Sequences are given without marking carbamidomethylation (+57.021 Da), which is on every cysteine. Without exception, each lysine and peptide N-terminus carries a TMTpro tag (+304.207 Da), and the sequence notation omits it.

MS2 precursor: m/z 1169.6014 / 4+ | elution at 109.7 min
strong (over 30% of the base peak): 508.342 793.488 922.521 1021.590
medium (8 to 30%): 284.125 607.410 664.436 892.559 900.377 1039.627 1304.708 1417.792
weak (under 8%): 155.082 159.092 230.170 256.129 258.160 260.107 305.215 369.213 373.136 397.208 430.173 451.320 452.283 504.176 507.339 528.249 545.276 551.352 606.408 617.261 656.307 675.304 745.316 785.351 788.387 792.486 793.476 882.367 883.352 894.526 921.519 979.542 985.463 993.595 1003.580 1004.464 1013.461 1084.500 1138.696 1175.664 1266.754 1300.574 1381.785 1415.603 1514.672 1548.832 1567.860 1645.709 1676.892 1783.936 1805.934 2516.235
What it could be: {"FVIEEVPGELMQEDLATDDVMLLDTWDQVFVWVGK": "99%"}
PTMs: only the fixed ones; Formula: C202[13C]14H330N42[15N]4O64S2; Explained intensity: 84%; Backbone bonds with an ion: 23 of 34; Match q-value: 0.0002; Order taken from the database: P7-G8, D14-L23, D24-T25
Peak annotations: 1021.590 = b(6), 793.488 = y(4), 508.342 = y(2), 922.521 = b(5), 607.410 = y(3), 1039.627 = y(6), 284.125 = int. PGE, 892.559 = y(5), 1304.708 = b(9), 664.436 = b(3), 1417.792 = b(10), 551.352 = b(2), 397.208 = int. PGEL, 451.320 = y(1), 656.307 = int. PGELMQ, 1548.832 = b(11), 993.595 = a(6), 159.092 = W immonium, 1805.934 = b(13), 452.283 = b(1), 1138.696 = y(7), 1381.785 = y(9), 894.526 = a(5), 528.249 = int. PGELM, 373.136 = int. QED, 1003.580 = b(6)-H2O, 504.176 = int. MQED, 430.173 = int. WDQ, 1266.754 = y(8), 155.082 = int. PG, 1567.860 = y(10), 1175.664 = b(8), 1783.936 = y(12), 260.107 = int. MQ, 1676.892 = b(12), 793.476 = b(4), 305.215 = cleaved tag

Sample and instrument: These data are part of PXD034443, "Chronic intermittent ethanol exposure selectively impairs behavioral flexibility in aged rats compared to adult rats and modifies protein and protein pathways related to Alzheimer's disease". Organism(s): Rattus norvegicus. Recorded for this sample: material: hippocampus; time: young adult (8 weeks old at start); tmt mix: ethanol gavage and water gavage rats; fraction: 2. Peptides were generated by digestion with trypsin. What were the spectra measured on? Q Exactive HF.